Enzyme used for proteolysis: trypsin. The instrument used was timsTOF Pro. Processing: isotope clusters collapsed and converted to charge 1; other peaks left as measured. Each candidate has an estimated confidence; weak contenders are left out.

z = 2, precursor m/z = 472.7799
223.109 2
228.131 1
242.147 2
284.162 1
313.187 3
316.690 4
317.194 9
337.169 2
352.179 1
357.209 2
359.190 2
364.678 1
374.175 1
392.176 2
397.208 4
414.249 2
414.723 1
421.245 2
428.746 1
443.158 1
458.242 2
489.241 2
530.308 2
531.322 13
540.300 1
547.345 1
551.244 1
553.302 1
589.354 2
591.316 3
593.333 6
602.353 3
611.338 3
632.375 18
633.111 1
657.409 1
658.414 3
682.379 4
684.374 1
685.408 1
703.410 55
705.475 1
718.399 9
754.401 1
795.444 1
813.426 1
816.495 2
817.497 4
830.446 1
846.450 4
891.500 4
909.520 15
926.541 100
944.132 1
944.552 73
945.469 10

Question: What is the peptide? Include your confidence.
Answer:
* QLATK[+86.0368]AAR [90%]

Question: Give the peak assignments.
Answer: 944.552 [precursor] | 703.410 [y6] | 632.375 [y5] | 531.322 [y4] | 317.194 [y3] | 682.379 [b6-NH3] | 397.208 [b4-NH3] | 316.690 [y5^2] | 611.338 [b5-NH3] | 313.187 [b3] | 242.147 [b2] | 816.495 [y7] | 685.408 [y6-H2O]

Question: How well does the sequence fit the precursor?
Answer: Calculation gives m/z 472.7798, hence an error of +0.2 ppm.